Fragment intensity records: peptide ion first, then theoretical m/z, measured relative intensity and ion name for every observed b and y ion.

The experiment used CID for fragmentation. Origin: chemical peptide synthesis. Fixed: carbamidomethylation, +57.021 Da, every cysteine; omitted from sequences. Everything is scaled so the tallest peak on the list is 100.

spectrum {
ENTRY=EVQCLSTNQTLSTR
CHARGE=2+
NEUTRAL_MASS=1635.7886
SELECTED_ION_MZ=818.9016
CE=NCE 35
| mz | I | ion |
| ----- | ----- | ----- |
| 229.118 | 1 | b2+ |
| 276.167 | 6 | y2+ |
| 357.177 | 4 | b3+ |
| 363.199 | 48 | y3+ |
| 410.220 | 1 | y7++ |
| 460.743 | 1 | y8++ |
| 476.283 | 20 | y4+ |
| 504.259 | 1 | y9++ |
| 517.208 | 5 | b4+ |
| 560.801 | 1 | y10++ |
| 577.330 | 33 | y5+ |
| 630.292 | 22 | b5+ |
| 640.817 | 7 | y11++ |
| 704.846 | 56 | y12++ |
| 705.389 | 56 | y6+ |
| 717.324 | 9 | b6+ |
| 754.380 | 2 | y13++ |
| 819.432 | 1 | y7+ |
| 920.480 | 35 | y8+ |
| 932.414 | 4 | b8+ |
| 1007.512 | 100 | y9+ |
| 1060.473 | 11 | b9+ |
| 1120.596 | 17 | y10+ |
| 1161.521 | 9 | b10+ |
| 1274.604 | 25 | b11+ |
| 1280.626 | 18 | y11+ |
| 1361.637 | 4 | b12+ |
| 1408.685 | 1 | y12+ |
| 1462.684 | 2 | b13+ |
}

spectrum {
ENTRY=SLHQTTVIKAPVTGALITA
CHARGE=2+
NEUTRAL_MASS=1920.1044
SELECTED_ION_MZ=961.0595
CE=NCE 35
| mz | I | ion |
| ----- | ----- | ----- |
| 304.187 | 1 | y3+ |
| 338.182 | 1 | b3+ |
| 417.271 | 1 | y4+ |
| 466.241 | 2 | b4+ |
| 488.308 | 1 | y5+ |
| 521.319 | 1 | y11++ |
| 540.314 | 1 | b10++ |
| 545.329 | 1 | y6+ |
| 567.289 | 3 | b5+ |
| 588.840 | 1 | b11++ |
| 627.395 | 1 | y13++ |
| 638.375 | 1 | b12++ |
| 646.377 | 2 | y7+ |
| 668.336 | 3 | b6+ |
| 688.898 | 1 | b13++ |
| 717.409 | 1 | b14++ |
| 728.443 | 1 | y15++ |
| 745.445 | 1 | y8+ |
| 752.928 | 18 | b15++ |
| 767.405 | 13 | b7+ |
| 792.472 | 1 | y16++ |
| 809.470 | 64 | b16++ |
| 842.498 | 8 | y9+ |
| 861.001 | 8 | y17++ |
| 866.012 | 100 | b17++ |
| 880.489 | 23 | b8+ |
| 913.535 | 5 | y10+ |
| 916.536 | 50 | b18++ |
| 1008.584 | 6 | b9+ |
| 1041.630 | 9 | y11+ |
| 1079.621 | 11 | b10+ |
| 1154.714 | 10 | y12+ |
| 1176.674 | 1 | b11+ |
| 1253.783 | 3 | y13+ |
| 1275.742 | 8 | b12+ |
| 1354.830 | 4 | y14+ |
| 1376.790 | 4 | b13+ |
| 1433.811 | 1 | b14+ |
| 1455.878 | 3 | y15+ |
| 1504.848 | 3 | b15+ |
| 1583.937 | 2 | y16+ |
| 1617.932 | 1 | b16+ |
| 1720.996 | 1 | y17+ |
| 1731.016 | 1 | b17+ |
}

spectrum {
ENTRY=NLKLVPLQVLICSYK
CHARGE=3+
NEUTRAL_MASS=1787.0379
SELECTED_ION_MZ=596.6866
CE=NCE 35
| mz | I | ion |
| ----- | ----- | ----- |
| 199.108 | 2 | y3++ |
| 228.134 | 4 | b2+ |
| 235.160 | 2 | b4++ |
| 279.123 | 1 | y4++ |
| 284.694 | 1 | b5++ |
| 310.176 | 5 | y2+ |
| 333.221 | 11 | b6++ |
| 335.665 | 2 | y5++ |
| 356.229 | 2 | b3+ |
| 389.763 | 10 | b7++ |
| 392.207 | 11 | y6++ |
| 397.208 | 19 | y3+ |
| 441.741 | 22 | y7++ |
| 453.792 | 48 | b8++ |
| 469.313 | 4 | b4+ |
| 503.326 | 76 | b9++ |
| 505.771 | 23 | y8++ |
| 557.239 | 39 | y4+ |
| 559.868 | 54 | b10++ |
| 562.313 | 2 | y9++ |
| 568.382 | 68 | b5+ |
| 610.839 | 10 | y10++ |
| 616.410 | 18 | b11++ |
| 660.373 | 2 | y11++ |
| 665.434 | 8 | b6+ |
| 670.323 | 100 | y5+ |
| 696.426 | 14 | b12++ |
| 716.915 | 1 | y12++ |
| 739.942 | 5 | b13++ |
| 778.519 | 20 | b7+ |
| 780.963 | 4 | y13++ |
| 783.407 | 66 | y6+ |
| 821.473 | 9 | b14++ |
| 837.505 | 1 | y14++ |
| 882.475 | 48 | y7+ |
| 906.577 | 24 | b8+ |
| 1005.646 | 12 | b9+ |
| 1010.534 | 4 | y8+ |
| 1118.730 | 2 | b10+ |
| 1123.618 | 1 | y9+ |
| 1220.671 | 1 | y10+ |
| 1231.814 | 1 | b11+ |
}

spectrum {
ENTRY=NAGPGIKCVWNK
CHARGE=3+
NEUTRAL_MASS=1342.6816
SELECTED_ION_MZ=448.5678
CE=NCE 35
| mz | I | ion |
| ----- | ----- | ----- |
| 131.081 | 1 | y2++ |
| 147.113 | 1 | y1+ |
| 186.087 | 8 | b2+ |
| 224.121 | 1 | y3++ |
| 243.109 | 2 | b3+ |
| 261.156 | 1 | y2+ |
| 273.655 | 1 | y4++ |
| 319.685 | 1 | b7++ |
| 340.162 | 1 | b4+ |
| 353.671 | 2 | y5++ |
| 397.183 | 1 | b5+ |
| 399.700 | 1 | b8++ |
| 417.718 | 3 | y6++ |
| 447.235 | 1 | y3+ |
| 449.234 | 1 | b9++ |
| 474.260 | 1 | y7++ |
| 502.771 | 1 | y8++ |
| 510.267 | 1 | b6+ |
| 542.274 | 1 | b10++ |
| 546.303 | 1 | y4+ |
| 551.297 | 9 | y9++ |
| 579.808 | 100 | y10++ |
| 599.295 | 1 | b11++ |
| 615.327 | 16 | y11++ |
| 638.362 | 1 | b7+ |
| 706.334 | 1 | y5+ |
| 798.393 | 2 | b8+ |
| 834.429 | 1 | y6+ |
| 897.461 | 1 | b9+ |
}

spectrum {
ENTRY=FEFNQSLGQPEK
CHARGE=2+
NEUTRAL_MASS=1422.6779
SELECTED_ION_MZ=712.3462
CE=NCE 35
| mz | I | ion |
| ----- | ----- | ----- |
| 276.155 | 3 | y2+ |
| 277.118 | 24 | b2+ |
| 336.190 | 1 | y6++ |
| 373.208 | 100 | y3+ |
| 424.187 | 9 | b3+ |
| 500.757 | 1 | y9++ |
| 501.267 | 13 | y4+ |
| 538.230 | 9 | b4+ |
| 558.288 | 68 | y5+ |
| 574.291 | 49 | y10++ |
| 638.812 | 3 | y11++ |
| 666.288 | 21 | b5+ |
| 671.372 | 26 | y6+ |
| 753.320 | 7 | b6+ |
| 758.404 | 64 | y7+ |
| 866.404 | 15 | b7+ |
| 886.463 | 23 | y8+ |
| 923.426 | 6 | b8+ |
| 1000.506 | 33 | y9+ |
| 1051.484 | 50 | b9+ |
| 1147.574 | 43 | y10+ |
| 1148.537 | 28 | b10+ |
| 1276.617 | 1 | y11+ |
| 1277.580 | 10 | b11+ |
}

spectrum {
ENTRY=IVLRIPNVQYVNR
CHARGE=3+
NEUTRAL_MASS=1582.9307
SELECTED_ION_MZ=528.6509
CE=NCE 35
| mz | I | ion |
| ----- | ----- | ----- |
| 175.119 | 1 | y1+ |
| 194.619 | 1 | y3++ |
| 213.160 | 9 | b2+ |
| 276.150 | 1 | y4++ |
| 289.162 | 2 | y2+ |
| 298.218 | 1 | b5++ |
| 326.244 | 1 | b3+ |
| 340.180 | 3 | y5++ |
| 346.745 | 1 | b6++ |
| 388.230 | 8 | y3+ |
| 389.714 | 5 | y6++ |
| 403.766 | 3 | b7++ |
| 446.735 | 1 | y7++ |
| 453.300 | 14 | b8++ |
| 482.345 | 4 | b4+ |
| 495.262 | 10 | y8++ |
| 517.329 | 14 | b9++ |
| 551.294 | 21 | y4+ |
| 595.429 | 6 | b5+ |
| 598.861 | 10 | b10++ |
| 629.854 | 3 | y10++ |
| 648.395 | 2 | b11++ |
| 679.352 | 13 | y5+ |
| 686.396 | 100 | y11++ |
| 692.482 | 1 | b6+ |
| 705.417 | 1 | b12++ |
| 735.931 | 9 | y12++ |
| 778.421 | 1 | y6+ |
| 806.525 | 5 | b7+ |
| 892.464 | 1 | y7+ |
| 905.593 | 3 | b8+ |
| 989.516 | 1 | y8+ |
| 1033.652 | 1 | b9+ |
| 1102.600 | 1 | y9+ |
| 1196.715 | 1 | b10+ |
}

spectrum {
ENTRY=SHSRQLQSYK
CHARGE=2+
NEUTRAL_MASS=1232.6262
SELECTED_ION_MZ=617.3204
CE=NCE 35
| mz | I | ion |
| ----- | ----- | ----- |
| 225.098 | 26 | b2+ |
| 310.176 | 25 | y2+ |
| 312.130 | 4 | b3+ |
| 355.191 | 2 | b6++ |
| 397.208 | 52 | y3+ |
| 419.220 | 20 | b7++ |
| 461.759 | 3 | y7++ |
| 462.736 | 47 | b8++ |
| 468.231 | 12 | b4+ |
| 505.275 | 9 | y8++ |
| 525.267 | 14 | y4+ |
| 544.268 | 32 | b9++ |
| 573.804 | 18 | y9++ |
| 596.290 | 34 | b5+ |
| 638.351 | 9 | y5+ |
| 709.374 | 40 | b6+ |
| 766.409 | 7 | y6+ |
| 837.433 | 100 | b7+ |
| 922.510 | 4 | y7+ |
| 924.465 | 32 | b8+ |
| 1009.543 | 30 | y8+ |
| 1087.528 | 42 | b9+ |
}

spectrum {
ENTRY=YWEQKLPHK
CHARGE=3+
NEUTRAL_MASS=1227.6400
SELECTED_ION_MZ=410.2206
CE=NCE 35
| mz | I | ion |
| ----- | ----- | ----- |
| 147.113 | 6 | y1+ |
| 191.116 | 13 | y3++ |
| 247.658 | 6 | y4++ |
| 284.172 | 2 | y2+ |
| 311.705 | 3 | y5++ |
| 350.150 | 42 | b2+ |
| 368.177 | 6 | b5++ |
| 375.735 | 19 | y6++ |
| 381.224 | 44 | y3+ |
| 424.719 | 9 | b6++ |
| 440.256 | 36 | y7++ |
| 473.245 | 2 | b7++ |
| 479.193 | 9 | b3+ |
| 494.309 | 7 | y4+ |
| 533.296 | 100 | y8++ |
| 541.775 | 26 | b8++ |
| 607.251 | 4 | b4+ |
| 622.404 | 3 | y5+ |
| 735.346 | 10 | b5+ |
| 750.462 | 1 | y6+ |
| 848.430 | 1 | b6+ |
| 945.483 | 1 | b7+ |
}

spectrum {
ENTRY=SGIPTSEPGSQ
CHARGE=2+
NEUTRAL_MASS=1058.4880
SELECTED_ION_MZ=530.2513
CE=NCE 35
| mz | I | ion |
| ----- | ----- | ----- |
| 234.108 | 2 | y2+ |
| 258.145 | 9 | b3+ |
| 291.130 | 1 | y3+ |
| 355.198 | 2 | b4+ |
| 388.183 | 100 | y4+ |
| 456.245 | 16 | b5+ |
| 543.277 | 7 | b6+ |
| 604.257 | 16 | y6+ |
| 672.320 | 99 | b7+ |
| 705.305 | 2 | y7+ |
| 769.373 | 1 | b8+ |
| 802.358 | 34 | y8+ |
| 826.394 | 3 | b9+ |
| 913.426 | 9 | b10+ |
| 915.442 | 1 | y9+ |
}

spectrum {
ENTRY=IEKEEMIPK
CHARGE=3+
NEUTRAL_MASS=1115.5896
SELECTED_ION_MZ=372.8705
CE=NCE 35
| mz | I | ion |
| ----- | ----- | ----- |
| 122.586 | 1 | y2++ |
| 147.113 | 4 | y1+ |
| 179.128 | 1 | y3++ |
| 186.118 | 1 | b3++ |
| 243.134 | 8 | b2+ |
| 244.166 | 18 | y2+ |
| 250.639 | 1 | b4++ |
| 309.170 | 1 | y5++ |
| 315.161 | 4 | b5++ |
| 357.250 | 12 | y3+ |
| 373.691 | 1 | y6++ |
| 380.681 | 1 | b6++ |
| 437.739 | 34 | y7++ |
| 485.749 | 5 | b8++ |
| 488.290 | 5 | y4+ |
| 500.271 | 2 | b4+ |
| 502.260 | 100 | y8++ |
| 617.333 | 2 | y5+ |
| 629.314 | 2 | b5+ |
| 746.375 | 4 | y6+ |
| 760.355 | 6 | b6+ |
| 873.439 | 2 | b7+ |
| 874.470 | 1 | y7+ |
}

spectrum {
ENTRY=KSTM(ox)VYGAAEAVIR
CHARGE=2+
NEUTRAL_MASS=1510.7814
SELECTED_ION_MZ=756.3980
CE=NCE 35
| mz | I | ion |
| ----- | ----- | ----- |
| 216.134 | 1 | b2+ |
| 288.203 | 3 | y2+ |
| 317.182 | 2 | b3+ |
| 365.216 | 1 | y7++ |
| 387.271 | 3 | y3+ |
| 392.189 | 1 | b7++ |
| 393.727 | 1 | y8++ |
| 458.309 | 22 | y4+ |
| 463.226 | 2 | b9++ |
| 464.217 | 2 | b4+ |
| 475.259 | 2 | y9++ |
| 524.793 | 1 | y10++ |
| 527.747 | 5 | b10++ |
| 563.266 | 9 | b11++ |
| 563.286 | 9 | b5+ |
| 587.351 | 10 | y5+ |
| 598.311 | 2 | y11++ |
| 648.834 | 5 | y12++ |
| 658.388 | 26 | y6+ |
| 669.342 | 6 | b13++ |
| 692.350 | 49 | y13++ |
| 726.349 | 23 | b6+ |
| 729.425 | 16 | y7+ |
| 783.371 | 3 | b7+ |
| 786.447 | 60 | y8+ |
| 854.408 | 6 | b8+ |
| 925.445 | 4 | b9+ |
| 949.510 | 100 | y9+ |
| 1048.579 | 24 | y10+ |
| 1054.487 | 13 | b10+ |
| 1125.525 | 2 | b11+ |
| 1195.614 | 10 | y11+ |
| 1224.593 | 6 | b12+ |
| 1296.662 | 9 | y12+ |
| 1337.677 | 8 | b13+ |
| 1383.694 | 18 | y13+ |
}

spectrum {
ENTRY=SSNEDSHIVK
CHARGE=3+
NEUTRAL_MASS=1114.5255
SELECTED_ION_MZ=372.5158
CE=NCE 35
| mz | I | ion |
| ----- | ----- | ----- |
| 147.113 | 22 | y1+ |
| 175.071 | 17 | b2+ |
| 180.136 | 1 | y3++ |
| 246.181 | 3 | y2+ |
| 248.666 | 1 | y4++ |
| 289.114 | 1 | b3+ |
| 292.182 | 62 | y5++ |
| 349.695 | 9 | y6++ |
| 359.265 | 10 | y3+ |
| 379.141 | 1 | b7++ |
| 414.217 | 10 | y7++ |
| 418.157 | 5 | b4+ |
| 435.683 | 2 | b8++ |
| 471.238 | 100 | y8++ |
| 485.217 | 7 | b9++ |
| 496.324 | 2 | y4+ |
| 514.754 | 50 | y9++ |
| 533.184 | 11 | b5+ |
| 583.356 | 3 | y5+ |
| 620.216 | 1 | b6+ |
| 698.383 | 6 | y6+ |
| 757.275 | 1 | b7+ |
| 827.426 | 1 | y7+ |
| 870.359 | 1 | b8+ |
}

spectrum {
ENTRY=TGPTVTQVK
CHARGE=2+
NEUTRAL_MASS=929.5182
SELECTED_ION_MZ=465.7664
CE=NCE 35
| mz | I | ion |
| ----- | ----- | ----- |
| 147.113 | 1 | y1+ |
| 159.076 | 1 | b2+ |
| 238.147 | 1 | y4++ |
| 246.181 | 3 | y2+ |
| 256.129 | 1 | b3+ |
| 287.682 | 1 | y5++ |
| 338.205 | 1 | y6++ |
| 357.177 | 2 | b4+ |
| 374.240 | 2 | y3+ |
| 386.732 | 100 | y7++ |
| 415.243 | 4 | y8++ |
| 475.287 | 16 | y4+ |
| 557.293 | 1 | b6+ |
| 574.356 | 6 | y5+ |
| 675.404 | 4 | y6+ |
| 685.352 | 3 | b7+ |
| 772.456 | 6 | y7+ |
| 784.420 | 3 | b8+ |
| 829.478 | 1 | y8+ |
}

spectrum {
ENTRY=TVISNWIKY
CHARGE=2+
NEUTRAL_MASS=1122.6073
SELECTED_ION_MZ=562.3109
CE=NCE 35
| mz | I | ion |
| ----- | ----- | ----- |
| 182.081 | 10 | y1+ |
| 201.123 | 22 | b2+ |
| 310.176 | 36 | y2+ |
| 314.207 | 7 | b3+ |
| 362.195 | 1 | y5++ |
| 401.239 | 2 | b4+ |
| 423.260 | 6 | y3+ |
| 462.253 | 25 | y7++ |
| 471.774 | 4 | b8++ |
| 511.787 | 1 | y8++ |
| 515.282 | 1 | b5+ |
| 609.340 | 4 | y4+ |
| 701.362 | 7 | b6+ |
| 723.382 | 6 | y5+ |
| 810.414 | 30 | y6+ |
| 814.446 | 31 | b7+ |
| 923.499 | 100 | y7+ |
| 942.541 | 25 | b8+ |
| 1022.567 | 1 | y8+ |
}